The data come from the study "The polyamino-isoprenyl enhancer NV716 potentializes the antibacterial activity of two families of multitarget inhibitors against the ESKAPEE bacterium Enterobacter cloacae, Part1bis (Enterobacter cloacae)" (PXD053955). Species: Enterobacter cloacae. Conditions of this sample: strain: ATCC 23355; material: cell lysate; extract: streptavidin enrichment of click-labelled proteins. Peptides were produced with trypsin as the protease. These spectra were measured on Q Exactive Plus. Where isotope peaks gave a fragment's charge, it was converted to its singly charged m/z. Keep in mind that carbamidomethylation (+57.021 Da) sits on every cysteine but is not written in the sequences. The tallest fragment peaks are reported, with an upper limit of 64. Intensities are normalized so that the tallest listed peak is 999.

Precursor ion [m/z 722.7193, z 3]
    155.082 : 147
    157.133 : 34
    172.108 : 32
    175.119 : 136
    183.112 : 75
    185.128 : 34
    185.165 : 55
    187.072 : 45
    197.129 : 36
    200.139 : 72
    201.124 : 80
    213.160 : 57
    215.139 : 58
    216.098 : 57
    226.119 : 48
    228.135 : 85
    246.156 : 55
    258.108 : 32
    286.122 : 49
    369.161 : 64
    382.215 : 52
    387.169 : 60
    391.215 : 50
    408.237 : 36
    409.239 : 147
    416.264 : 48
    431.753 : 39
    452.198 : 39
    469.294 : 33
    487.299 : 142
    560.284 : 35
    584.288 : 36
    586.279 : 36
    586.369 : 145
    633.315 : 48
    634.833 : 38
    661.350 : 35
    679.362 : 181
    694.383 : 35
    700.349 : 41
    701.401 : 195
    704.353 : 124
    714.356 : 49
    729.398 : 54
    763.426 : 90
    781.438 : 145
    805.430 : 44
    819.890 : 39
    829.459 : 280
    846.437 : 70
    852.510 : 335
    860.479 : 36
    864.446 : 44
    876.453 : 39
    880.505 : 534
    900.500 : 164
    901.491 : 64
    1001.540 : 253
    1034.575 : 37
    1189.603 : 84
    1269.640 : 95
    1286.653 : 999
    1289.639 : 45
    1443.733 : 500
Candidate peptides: {"ALRQPQSVPGMTAQDVAAVAR": "99%"}
Mods: none; Molecular formula: C91H156N30O29S; Calculated mass: 2165.1375 Da; Mass error: -0.7 ppm; Explained intensity: 65%; Cleavages seen: 15 of 20; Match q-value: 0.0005; From protein: Virulence effector SrfC (HWQ14_15820, A0A7H8UGJ2); Protein positions: 164-184; Residues whose order the peaks leave open: A1-L2, R3-Q4, P5-S7, A18-V19
Annotation:
internal PG	155.082
a2	157.133
y1	175.119
b2	185.128
internal VP	197.129
internal QS	216.098
internal QP	226.119
y2	246.156
internal PGM	286.122
b7-H2O 2+	382.215
internal PGMT	387.169
b7 2+	391.215
y4	416.264
b8-H2O 2+	431.753
b4	469.294
y5	487.299
y6	586.369
y13-H2O 2+	634.833
y19 3+	661.350
y7	701.401
b7-H2O	763.426
b7	781.438
y8	829.459
a8	852.510
b8	880.505
y9	900.500
y10	1001.540
b10	1034.575
y12	1189.603
y13-NH3	1269.640
y13	1286.653